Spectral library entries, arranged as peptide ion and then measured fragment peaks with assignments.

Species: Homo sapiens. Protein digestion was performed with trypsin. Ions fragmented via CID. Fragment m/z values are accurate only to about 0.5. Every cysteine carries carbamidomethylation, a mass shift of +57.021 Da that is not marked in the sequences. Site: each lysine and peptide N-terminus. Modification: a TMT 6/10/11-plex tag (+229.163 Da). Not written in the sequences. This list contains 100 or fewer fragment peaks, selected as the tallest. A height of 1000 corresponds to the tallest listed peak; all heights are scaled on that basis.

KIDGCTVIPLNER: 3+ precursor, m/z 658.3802
• 226.14   94
• 230.26   60
• 242.10   48
• 281.06   52
• 325.15   54
• 336.86   50
• 342.41   51
• 351.05   82 = b2++
• 357.90   53
• 373.08   85
• 376.22   90
• 399.29   57
• 407.62   121
• 408.57   742 = b3++
• 409.46   106
• 418.21   111 = y3+
• 423.45   82
• 430.63   82
• 453.31   48
• 469.20   53
• 489.46   70
• 502.85   57
• 504.50   362
• 505.34   76
• 514.13   85
• 516.61   124
• 517.42   163
• 522.34   96
• 525.90   63
• 545.03   55
• 553.51   112
• 558.17   130
• 562.15   61
• 567.50   359 = b6++
• 578.29   49
• 586.60   57
• 587.33   54 = b1+
• 592.81   130
• 594.70   86
• 595.93   55
• 602.67   118
• 603.44   202
• 604.27   98
• 608.14   122 = b7-H2O++
• 610.86   50
• 615.48   68
• 616.22   54
• 616.83   292 = b7++
• 617.50   283
• 618.12   137
• 621.97   82
• 623.65   133
• 625.49   62
• 627.63   63
• 628.43   633 = y5+
• 629.23   169
• 631.16   172
• 632.04   65
• 633.31   63
• 637.57   186 = y11++
• 642.22   1000
• 642.97   71
• 643.95   188
• 646.60   75
• 647.43   50
• 648.43   61
• 650.89   50
• 652.63   300 = parent-H2O+++
• 664.57   59
• 673.80   203 = b8++
• 674.81   61
• 686.25   84
• 710.15   63
• 716.56   53
• 741.50   306 = y6+
• 743.27   56
• 756.24   62
• 800.18   164
• 802.09   70
• 808.85   196
• 811.18   71
• 840.42   82 = y7+
• 873.65   138
• 893.92   61
• 899.82   111
• 900.48   233 = b12++
• 902.27   54
• 908.61   182
• 909.53   505
• 910.94   78
• 941.58   50 = y8+
• 943.10   54
• 944.14   49
• 1086.44   47
• 1158.45   286 = y10+
• 1159.50   301
• 1160.25   138
• 1161.54   65
• 1274.51   49
• 1399.17   50
Probability: 0.99

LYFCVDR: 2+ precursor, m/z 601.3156
• 175.07   169 = y1+
• 175.93   10
• 188.13   22
• 212.07   12
• 215.13   11
• 230.21   233
• 231.07   17
• 232.22   13
• 255.13   13
• 273.14   68 = y2-NH3+
• 290.14   14
• 315.28   105 = a1+
• 316.36   13
• 327.15   14
• 335.85   17
• 342.35   14
• 343.28   163 = b1+
• 344.20   21
• 361.49   20
• 372.21   27 = y3-NH3+
• 375.04   16
• 376.28   13
• 389.18   25 = y3+
• 407.07   16
• 470.96   10
• 478.26   30 = a2+
• 479.30   11
• 484.78   12
• 505.22   14
• 506.28   217 = b2+
• 507.37   27 = b2+ M+1
• 532.14   28 = y4-NH3+
• 533.04   11 = y4-NH3+ M+1
• 536.20   14
• 547.11   21
• 549.15   51 = y4+
• 555.91   175
• 571.43   19
• 577.48   15
• 578.10   17
• 579.13   60
• 580.34   100
• 584.08   22
• 585.71   14
• 592.61   209 = parent-H2O++
• 595.10   14
• 625.47   25 = a3+
• 634.31   12
• 649.25   19
• 653.34   210 = b3+
• 654.37   52 = b3+ M+1
• 670.41   15
• 696.27   146 = y5+
• 697.28   30 = y5+ M+1
• 718.29   11
• 722.34   71
• 723.32   24
• 785.57   24
• 795.44   10
• 813.38   213 = b4+
• 814.34   50 = b4+ M+1
• 821.53   24
• 859.29   355 = y6+
• 860.38   148 = y6+ M+1
• 869.33   11
• 884.37   28 = a5+
• 885.40   17
• 912.33   166 = b5+
• 913.37   77 = b5+ M+1
• 929.37   15
• 956.24   11
• 972.38   104
• 973.35   53
• 1026.54   31
• 1027.54   1000 = b6+
• 1028.64   401 = b6+ M+1
• 1030.52   14
• 1043.43   152
• 1044.48   284
• 1045.50   241
• 1046.46   119
• 1047.52   210
• 1048.57   72
Probability: 0.99